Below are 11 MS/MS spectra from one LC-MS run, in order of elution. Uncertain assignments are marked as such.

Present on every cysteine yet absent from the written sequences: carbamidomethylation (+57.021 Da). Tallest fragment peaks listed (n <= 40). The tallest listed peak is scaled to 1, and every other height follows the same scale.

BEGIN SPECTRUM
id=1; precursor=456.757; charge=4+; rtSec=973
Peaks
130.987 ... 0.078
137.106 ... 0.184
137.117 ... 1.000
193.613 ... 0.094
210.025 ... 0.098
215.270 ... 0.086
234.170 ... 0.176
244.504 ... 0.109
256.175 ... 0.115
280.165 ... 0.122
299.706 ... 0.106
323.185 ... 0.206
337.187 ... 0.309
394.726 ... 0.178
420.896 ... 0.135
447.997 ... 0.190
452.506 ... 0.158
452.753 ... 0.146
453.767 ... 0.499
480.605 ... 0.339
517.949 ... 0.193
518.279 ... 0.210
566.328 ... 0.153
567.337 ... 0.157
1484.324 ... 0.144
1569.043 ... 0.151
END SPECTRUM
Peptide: R[Label:13C(6)15N(4)]R[Label:13C(6)15N(4)]PENPK[Label:13C(6)15N(2)]PQDGK[Label:13C(6)15N(2)]ETK[Label:13C(6)15N(2)]
Conf.: 85%
Formula: C44[13C]30H126N12[15N]14O25
Backbone bonds with an ion: 6 of 14
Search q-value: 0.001
Protein: Y-box-binding protein 1 (YBX1, P67809)
Location: 290-304
Order not shown by the fragments: R1-E4, P6-K7, P8-Q9, D10-K12, T14-K15
Fragment matches:
y_2 +TK[Label:13C(6)15N(2)]	256.175
b_4^2+	280.165
b_5^2+ +N	337.187
b_7^2+ +PK[Label:13C(6)15N(2)]	453.767
b_9^2+ +PQ	566.328
b_12^3+ +DGK[Label:13C(6)15N(2)]	480.605
y_1-18	137.117
precursor-17^4+	452.506
precursor-17^4+ 13C	452.753

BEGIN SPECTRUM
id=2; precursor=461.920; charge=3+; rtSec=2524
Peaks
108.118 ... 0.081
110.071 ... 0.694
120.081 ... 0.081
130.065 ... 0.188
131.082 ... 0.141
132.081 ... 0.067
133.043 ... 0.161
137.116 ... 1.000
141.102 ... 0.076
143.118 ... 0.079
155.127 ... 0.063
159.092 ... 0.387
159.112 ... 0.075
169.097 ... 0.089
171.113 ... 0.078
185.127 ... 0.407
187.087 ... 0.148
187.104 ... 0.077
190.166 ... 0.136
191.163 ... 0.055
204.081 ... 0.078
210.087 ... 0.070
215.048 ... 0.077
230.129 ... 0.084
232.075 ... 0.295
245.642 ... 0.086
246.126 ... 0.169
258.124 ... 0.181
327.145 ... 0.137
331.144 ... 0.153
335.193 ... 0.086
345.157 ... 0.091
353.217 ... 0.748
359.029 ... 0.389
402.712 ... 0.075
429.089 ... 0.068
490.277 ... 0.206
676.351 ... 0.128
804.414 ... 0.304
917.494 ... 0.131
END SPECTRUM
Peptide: K[Label:13C(6)15N(2)]VACIGAWHPAR[Label:13C(6)15N(4)]
Conf.: 99%
Formula: C49[13C]12H96N14[15N]6O14S
Backbone bonds with an ion: 6 of 11
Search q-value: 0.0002
Order not shown by the fragments: K1-C4, G6-A7, P10-A11
Fragment matches:
y_1 +R[Label:13C(6)15N(4)]	185.127
y_3 +PA	353.217
y_4 +H	490.277
y_4^2+	245.642
y_5 +W	676.351
y_7 +GA	804.414
y_7^2+	402.712
y_8 +I	917.494
internal-PA-28	141.102
internal-VA-28	143.118
internal-PA	169.097
internal-VA	171.113
internal-AC-28	204.081
internal-AW-28	230.129
internal-AC	232.075
internal-AW	258.124
internal-VAC	331.144
internal-ACI	345.157
immonium H	110.071
immonium C(cam)	133.043
immonium W	159.092

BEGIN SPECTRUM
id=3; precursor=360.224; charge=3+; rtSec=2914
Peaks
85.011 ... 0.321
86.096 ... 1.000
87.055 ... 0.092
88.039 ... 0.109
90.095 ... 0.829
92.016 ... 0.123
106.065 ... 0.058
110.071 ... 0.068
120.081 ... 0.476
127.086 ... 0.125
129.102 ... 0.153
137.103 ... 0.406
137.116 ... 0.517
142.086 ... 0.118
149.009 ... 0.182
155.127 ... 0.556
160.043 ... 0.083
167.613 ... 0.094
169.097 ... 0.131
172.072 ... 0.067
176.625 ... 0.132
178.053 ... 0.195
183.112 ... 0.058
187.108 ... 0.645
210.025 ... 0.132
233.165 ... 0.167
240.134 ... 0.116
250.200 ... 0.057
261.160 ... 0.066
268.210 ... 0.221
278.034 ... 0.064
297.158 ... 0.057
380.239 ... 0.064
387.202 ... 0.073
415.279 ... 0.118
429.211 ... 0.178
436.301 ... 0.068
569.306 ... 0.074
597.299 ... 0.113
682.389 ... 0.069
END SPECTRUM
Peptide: K[Label:13C(6)15N(2)]SGVGNIFIK[Label:13C(6)15N(2)]
Conf.: 60%
Fragment matches:
y_1 +K[Label:13C(6)15N(2)]	155.127
y_2 +I	268.210
y_3 +F	415.279
b_4	380.239
y_1-18	137.116
y_2-18	250.200
y_6-17	682.389
immonium L/I	86.096
immonium N	87.055
immonium F	120.081

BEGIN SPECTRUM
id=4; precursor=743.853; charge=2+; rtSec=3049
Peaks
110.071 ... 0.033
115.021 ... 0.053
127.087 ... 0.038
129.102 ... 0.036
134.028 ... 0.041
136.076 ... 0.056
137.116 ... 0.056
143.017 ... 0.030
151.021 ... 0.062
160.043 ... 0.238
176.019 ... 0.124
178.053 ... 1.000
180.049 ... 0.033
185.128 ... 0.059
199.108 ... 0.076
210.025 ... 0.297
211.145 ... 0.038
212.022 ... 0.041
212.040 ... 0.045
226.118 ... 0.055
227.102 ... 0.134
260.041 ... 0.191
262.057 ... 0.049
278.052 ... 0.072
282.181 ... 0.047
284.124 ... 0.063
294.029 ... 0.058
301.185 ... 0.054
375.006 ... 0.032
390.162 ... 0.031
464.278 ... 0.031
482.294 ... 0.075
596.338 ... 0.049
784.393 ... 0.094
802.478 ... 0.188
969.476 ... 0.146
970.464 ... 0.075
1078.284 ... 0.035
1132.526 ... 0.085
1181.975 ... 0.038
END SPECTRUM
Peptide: AGPEYGQGMNPISR[Label:13C(6)15N(4)]
Conf.: 99%
Formula: C56[13C]6H97N15[15N]4O21S
Backbone bonds with an ion: 6 of 13
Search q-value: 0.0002
Protein: Double-stranded RNA-binding protein Staufen homolog 2 (STAU2, Q9NUL3)
Location: 298-311
Order not shown by the fragments: A1-P3, E4-Y5, G6-Q7, G8-M9, P11-S13
Fragment matches:
y_1 +R[Label:13C(6)15N(4)]	185.128
y_4 +PIS	482.294
y_5 +N	596.338
y_7 +GM	784.393
y_9 +GQ	969.476
b_3 +AGP	226.118
y_4-18	464.278
immonium Y	136.076

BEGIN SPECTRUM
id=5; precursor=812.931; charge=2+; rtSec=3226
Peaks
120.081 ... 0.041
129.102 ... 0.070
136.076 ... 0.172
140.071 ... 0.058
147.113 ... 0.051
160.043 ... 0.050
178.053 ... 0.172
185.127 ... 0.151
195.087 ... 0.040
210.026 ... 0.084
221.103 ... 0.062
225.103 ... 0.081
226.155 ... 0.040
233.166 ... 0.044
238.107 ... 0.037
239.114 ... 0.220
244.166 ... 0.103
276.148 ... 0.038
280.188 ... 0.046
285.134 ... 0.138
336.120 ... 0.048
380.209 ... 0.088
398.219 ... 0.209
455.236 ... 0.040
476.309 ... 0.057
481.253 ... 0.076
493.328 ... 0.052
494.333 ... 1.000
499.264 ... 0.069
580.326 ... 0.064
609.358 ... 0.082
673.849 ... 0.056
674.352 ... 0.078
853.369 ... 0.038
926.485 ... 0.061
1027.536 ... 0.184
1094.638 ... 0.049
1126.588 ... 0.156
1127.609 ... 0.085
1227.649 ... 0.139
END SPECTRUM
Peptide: IFHTVTTTDDPVIR[Label:13C(6)15N(4)]
Conf.: 99%
Formula: C66[13C]6H115N15[15N]4O23
Backbone bonds with an ion: 7 of 13
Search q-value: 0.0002
Protein: Eukaryotic translation initiation factor 3 subunit D (EIF3D, O15371)
Location: 223-236
Order not shown by the fragments: I1-H3, T7-D9, P11-I13
Fragment matches:
y_1 +R[Label:13C(6)15N(4)]	185.127
y_4 +PVI	494.333
y_5 +D	609.358
y_8 +TTD	926.485
y_9 +T	1027.536
y_10 +V	1126.588
y_11 +T	1227.649
b_3 +IFH	398.219
b_4 +T	499.264
y_8-17^2+	455.236
y_12-18^2+	673.849
y_12-17^2+	674.352
b_3-18	380.209
b_4-18	481.253
b_5-18	580.326
a_2	233.166
internal-HT-18	221.103
internal-HT	239.114
internal-FH	285.134
immonium F	120.081

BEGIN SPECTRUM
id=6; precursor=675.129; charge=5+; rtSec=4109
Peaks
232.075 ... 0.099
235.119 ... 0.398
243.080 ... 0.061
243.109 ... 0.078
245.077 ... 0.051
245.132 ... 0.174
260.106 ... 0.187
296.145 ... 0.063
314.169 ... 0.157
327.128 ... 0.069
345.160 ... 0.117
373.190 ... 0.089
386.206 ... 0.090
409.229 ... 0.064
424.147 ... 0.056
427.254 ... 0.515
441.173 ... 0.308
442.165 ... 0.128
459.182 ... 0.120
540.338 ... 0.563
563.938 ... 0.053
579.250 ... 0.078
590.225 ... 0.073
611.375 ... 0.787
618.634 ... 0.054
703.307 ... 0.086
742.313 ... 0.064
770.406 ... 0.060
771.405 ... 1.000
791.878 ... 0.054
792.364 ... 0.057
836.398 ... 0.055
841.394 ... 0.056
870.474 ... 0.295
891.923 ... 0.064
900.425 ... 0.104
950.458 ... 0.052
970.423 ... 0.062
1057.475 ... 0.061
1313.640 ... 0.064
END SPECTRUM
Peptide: IMQNTDPHSQEYVEHLK[Label:13C(6)15N(2)]DEAQVCAIIER[Label:13C(6)15N(4)]
Conf.: 90%
Formula: C130[13C]12H225N35[15N]6O49S2
Backbone bonds with an ion: 10 of 27
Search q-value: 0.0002
Order not shown by the fragments: I1-M2, N4-D6, P7-K17, D18-Q21, E27-R28
Fragment matches:
y_2 +ER[Label:13C(6)15N(4)]	314.169
y_3 +I	427.254
y_4 +I	540.338
y_5 +A	611.375
y_6 +C	771.405
y_6^2+	386.206
y_7 +V	870.474
y_11	1313.640
b_2 +IM	245.132
b_3 +Q	373.190
b_6 +NTD	703.307
internal-CA	232.075
internal-PH	235.119
internal-QN	243.109
internal-DE	245.077
internal-MQ	260.106
internal-CAI	345.160
internal-QNTD	459.182
internal-PHSQE	579.250
internal-PHSQEY	742.313

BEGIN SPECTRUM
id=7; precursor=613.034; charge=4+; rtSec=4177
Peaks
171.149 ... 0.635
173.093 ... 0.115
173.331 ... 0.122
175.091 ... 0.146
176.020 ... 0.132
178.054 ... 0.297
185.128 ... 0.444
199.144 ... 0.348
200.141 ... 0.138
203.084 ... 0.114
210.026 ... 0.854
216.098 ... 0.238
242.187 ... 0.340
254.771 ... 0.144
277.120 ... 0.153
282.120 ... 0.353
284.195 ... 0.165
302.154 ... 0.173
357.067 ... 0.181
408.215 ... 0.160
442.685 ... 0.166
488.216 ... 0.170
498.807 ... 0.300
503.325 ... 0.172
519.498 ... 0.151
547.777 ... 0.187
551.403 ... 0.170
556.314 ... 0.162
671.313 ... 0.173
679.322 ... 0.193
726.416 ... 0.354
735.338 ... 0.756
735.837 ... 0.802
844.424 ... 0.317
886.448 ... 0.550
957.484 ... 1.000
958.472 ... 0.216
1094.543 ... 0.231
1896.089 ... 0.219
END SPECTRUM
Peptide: VVMALGDYMGASCHACIGGTNVR[Label:13C(6)15N(4)]
Conf.: 90%
Formula: C94[13C]6H163N27[15N]4O32S4
Backbone bonds with an ion: 10 of 22
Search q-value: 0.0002
Protein: Eukaryotic initiation factor 4A-I (EIF4A1, P60842)
Location: 119-141
Order not shown by the fragments: M3-M9, G10-A11, S12-C13, I17-G18, G19-N21
Fragment matches:
y_1 +R[Label:13C(6)15N(4)]	185.128
y_2 +V	284.195
y_5 +GTN	556.314
y_7 +IG	726.416
y_8 +C	886.448
y_9 +A	957.484
y_10 +H	1094.543
y_10^2+	547.777
y_12^2+ +SC	671.313
y_14^2+ +GA	735.338
b_2 +VV	199.144
a_2	171.149
internal-MA-28	175.091
internal-MA	203.084
internal-TN	216.098
internal-VMA	302.154
y_14^2+ 13C	735.837

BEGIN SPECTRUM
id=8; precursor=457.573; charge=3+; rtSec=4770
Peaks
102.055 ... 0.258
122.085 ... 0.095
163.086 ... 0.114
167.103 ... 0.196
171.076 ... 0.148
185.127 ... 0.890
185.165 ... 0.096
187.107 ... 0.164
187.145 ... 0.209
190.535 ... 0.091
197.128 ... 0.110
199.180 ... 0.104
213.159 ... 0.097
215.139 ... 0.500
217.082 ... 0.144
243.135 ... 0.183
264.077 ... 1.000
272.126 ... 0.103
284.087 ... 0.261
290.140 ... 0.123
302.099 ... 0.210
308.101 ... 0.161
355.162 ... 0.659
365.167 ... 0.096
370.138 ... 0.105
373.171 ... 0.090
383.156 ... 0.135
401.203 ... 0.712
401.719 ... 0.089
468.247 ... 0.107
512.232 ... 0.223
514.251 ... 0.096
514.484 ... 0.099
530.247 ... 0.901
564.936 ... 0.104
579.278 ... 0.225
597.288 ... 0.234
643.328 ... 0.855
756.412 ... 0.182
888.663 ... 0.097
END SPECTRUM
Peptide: EGDVLTLLESER[Label:13C(6)15N(4)]
Conf.: 99%
Formula: C51[13C]6H97N11[15N]4O23
Backbone bonds with an ion: 7 of 11
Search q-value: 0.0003
Protein: Small ribosomal subunit protein eS28 (RPS28, P62857)
Location: 52-63
Order not shown by the fragments: E1-D3, V4-L5, S10-E11
Fragment matches:
y_1 +R[Label:13C(6)15N(4)]	185.127
y_3 +SE	401.203
y_4 +E	530.247
y_5 +L	643.328
y_6 +L	756.412
b_3 +EGD	302.099
b_5 +VL	514.251
y_4-18	512.232
b_3-18	284.087
b_4-18	383.156
b_6-18	597.288
a_1	102.055
internal-VL-28	185.165
internal-LT-28	187.145
internal-LT-18	197.128
internal-VL	213.159
internal-LT	215.139
internal-ES	217.082
internal-LE	243.135
internal-GDV	272.126

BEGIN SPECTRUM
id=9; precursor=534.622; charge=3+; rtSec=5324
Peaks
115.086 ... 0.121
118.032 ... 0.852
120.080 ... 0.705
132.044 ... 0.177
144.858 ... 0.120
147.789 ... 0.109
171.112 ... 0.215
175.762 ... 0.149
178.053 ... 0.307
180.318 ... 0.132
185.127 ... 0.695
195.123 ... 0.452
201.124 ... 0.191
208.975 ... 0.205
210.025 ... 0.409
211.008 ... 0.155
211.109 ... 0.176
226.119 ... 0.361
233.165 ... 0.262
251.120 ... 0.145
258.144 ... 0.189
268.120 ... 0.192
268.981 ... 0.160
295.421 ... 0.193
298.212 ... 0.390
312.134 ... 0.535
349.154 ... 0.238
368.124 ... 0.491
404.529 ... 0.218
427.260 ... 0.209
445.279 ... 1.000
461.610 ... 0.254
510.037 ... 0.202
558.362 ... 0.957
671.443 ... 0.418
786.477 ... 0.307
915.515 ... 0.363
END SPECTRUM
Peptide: IGSFGPQEDLLFLR[Label:13C(6)15N(4)]
Conf.: 99%
Formula: C68[13C]6H114N14[15N]4O21
Backbone bonds with an ion: 9 of 13
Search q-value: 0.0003
Protein: Acetyl-CoA carboxylase 1 (ACACA, Q13085)
Location: 1688-1701
Order not shown by the fragments: I1-G2, F4-Q7
Fragment matches:
y_1 +R[Label:13C(6)15N(4)]	185.127
y_2 +L	298.212
y_3 +F	445.279
y_4 +L	558.362
y_5 +L	671.443
y_6 +D	786.477
y_7 +E	915.515
b_2 +IG	171.112
b_3 +S	258.144
internal-PQ	226.119
immonium F	120.080

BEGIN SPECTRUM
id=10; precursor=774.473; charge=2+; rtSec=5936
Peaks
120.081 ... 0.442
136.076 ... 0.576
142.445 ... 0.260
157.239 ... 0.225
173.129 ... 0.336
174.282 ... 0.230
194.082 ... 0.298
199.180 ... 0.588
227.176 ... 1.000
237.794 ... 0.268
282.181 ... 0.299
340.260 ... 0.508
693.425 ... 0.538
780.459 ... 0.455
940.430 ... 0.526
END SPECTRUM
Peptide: LLLLESVSGLLQPR[Label:13C(6)15N(4)]
Conf.: 90%
Formula: C64[13C]6H124N14[15N]4O20
Backbone bonds with an ion: 5 of 13
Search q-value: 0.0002
Protein: Proline-, glutamic acid- and leucine-rich protein 1 (PELP1, Q8IZL8)
Location: 35-48
Order not shown by the fragments: L4-V7, G9-Q12, P13-R14
Fragment matches:
y_2 +PR[Label:13C(6)15N(4)]	282.181
y_6	693.425
y_7 +S	780.459
b_2 +LL	227.176
b_3 +L	340.260
a_2	199.180

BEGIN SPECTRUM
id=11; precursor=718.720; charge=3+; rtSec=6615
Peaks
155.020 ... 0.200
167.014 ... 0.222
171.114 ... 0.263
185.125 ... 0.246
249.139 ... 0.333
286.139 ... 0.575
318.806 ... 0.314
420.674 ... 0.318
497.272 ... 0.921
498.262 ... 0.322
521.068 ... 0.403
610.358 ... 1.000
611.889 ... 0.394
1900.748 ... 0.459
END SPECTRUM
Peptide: GIDVQQVSLVINYDLPTNR[Label:13C(6)15N(4)]
Conf.: 90%
Formula: C88[13C]6H154N22[15N]4O31
Backbone bonds with an ion: 5 of 18
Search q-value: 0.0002
Order not shown by the fragments: G1-I2, V4-D14, P16-N18
Fragment matches:
y_1 +R[Label:13C(6)15N(4)]	185.125
y_4 +PTN	497.272
y_4^2+	249.139
y_5 +L	610.358
b_2 +GI	171.114
b_3 +D	286.139

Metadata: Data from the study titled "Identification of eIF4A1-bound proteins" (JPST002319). The sample is from Homo sapiens. The protease used was trypsin. Spectra from Q Exactive.